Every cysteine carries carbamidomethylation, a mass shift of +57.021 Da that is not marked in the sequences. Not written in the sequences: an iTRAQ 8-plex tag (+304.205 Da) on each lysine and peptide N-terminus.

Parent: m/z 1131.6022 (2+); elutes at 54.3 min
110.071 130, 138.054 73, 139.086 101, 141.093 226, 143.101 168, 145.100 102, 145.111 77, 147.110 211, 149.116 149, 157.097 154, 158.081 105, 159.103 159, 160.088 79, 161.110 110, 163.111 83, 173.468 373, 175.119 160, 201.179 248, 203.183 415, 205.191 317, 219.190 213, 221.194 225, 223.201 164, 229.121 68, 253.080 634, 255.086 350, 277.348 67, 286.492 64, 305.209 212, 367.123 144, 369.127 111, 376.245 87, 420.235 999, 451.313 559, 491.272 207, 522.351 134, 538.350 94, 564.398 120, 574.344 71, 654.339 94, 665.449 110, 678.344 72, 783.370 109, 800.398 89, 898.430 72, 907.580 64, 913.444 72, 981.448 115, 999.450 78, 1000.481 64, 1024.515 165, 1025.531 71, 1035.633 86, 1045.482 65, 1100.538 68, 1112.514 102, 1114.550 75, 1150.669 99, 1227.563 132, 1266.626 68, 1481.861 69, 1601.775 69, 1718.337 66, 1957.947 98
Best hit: N[Deamidated]AYEESLDQLETLK (99%)
Modifications: deamidation on N1; Calculated monoisotopic mass: 2261.1888 Da; Matched intensity: 30%; Backbone bonds with an ion: 11 of 13; Residues the ladder does not order: E5-S6, L10-E11
Peak labels:
  451.313 y1+
  564.398 y2+
  665.449 y3+
  907.580 y5+
  1035.633 y6+
  1150.669 y7+
  420.235 b1+
  491.272 b2+
  654.339 b3+
  783.370 b4+
  999.450 b6+
  1112.514 b7+
  1227.563 b8+
  981.448 b6-H2O+
  305.209 intact tag

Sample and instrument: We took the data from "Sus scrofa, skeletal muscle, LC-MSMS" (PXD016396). The sample was taken from Sus scrofa domesticus. Sample details: run type: fraction series; strain: Duroc x Landrace x Large White crossbred; material: longissimus dorsi skeletal muscle; multiplexed diets: control (1.31% lysine), lysine deficiency (0.83% lysine), lysine rescue, pooled reference; fraction: 8. Proteins were proteolysed with trypsin. Spectra were acquired by HCD fragmentation; the instrument was Orbitrap Fusion.